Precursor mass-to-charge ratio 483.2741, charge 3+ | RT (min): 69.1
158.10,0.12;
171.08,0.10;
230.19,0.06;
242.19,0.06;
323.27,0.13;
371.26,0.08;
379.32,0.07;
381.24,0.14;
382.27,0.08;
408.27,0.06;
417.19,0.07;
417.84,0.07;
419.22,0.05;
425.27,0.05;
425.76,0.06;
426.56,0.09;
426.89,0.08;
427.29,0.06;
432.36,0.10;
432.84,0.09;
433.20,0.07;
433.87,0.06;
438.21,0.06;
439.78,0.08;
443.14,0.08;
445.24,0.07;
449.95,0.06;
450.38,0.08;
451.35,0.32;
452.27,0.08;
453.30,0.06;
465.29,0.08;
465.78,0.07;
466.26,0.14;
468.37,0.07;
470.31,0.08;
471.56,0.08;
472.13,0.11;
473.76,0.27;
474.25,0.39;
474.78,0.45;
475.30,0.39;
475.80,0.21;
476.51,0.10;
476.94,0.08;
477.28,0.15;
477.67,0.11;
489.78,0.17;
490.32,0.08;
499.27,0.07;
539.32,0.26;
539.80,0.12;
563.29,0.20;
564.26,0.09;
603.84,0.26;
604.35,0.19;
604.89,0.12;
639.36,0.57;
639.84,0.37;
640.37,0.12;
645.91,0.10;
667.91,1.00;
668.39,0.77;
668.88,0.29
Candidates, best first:
- IGAEVYHNLK[iTRAQ8plex] (confidence 0.99)
Formula: C59[13C]7H106N17[15N]O18
Monoisotopic mass: 1446.8138 Da
Explained intensity: 30%
Cleavages seen: 6 of 9
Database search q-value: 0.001
Neutral mass: 1446.800 Da
Fragment annotation: 667.91 y9^2+, 639.36 y8^2+, 451.35 y1, 539.32 y6^2+, 603.84 y7^2+, 489.78 y5^2+, 171.08 b2, 452.27 y1 isotope, 371.26 b4, 470.31 b5, 499.27 b9^2+, 242.19 b3

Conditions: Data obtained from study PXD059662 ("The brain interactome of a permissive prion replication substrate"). The sample comes from Mus musculus. Sample details: material: brain; treatment: in vivo formaldehyde crosslinking (transcardiac perfusion); extract: anti-PrP immunoprecipitation eluate (HuM-D18 Fab), tryptic peptides. Proteolytic enzyme: trypsin. Spectra were recorded on Orbitrap Fusion using CID fragmentation. Expect fragment mass errors of up to 0.5 m/z.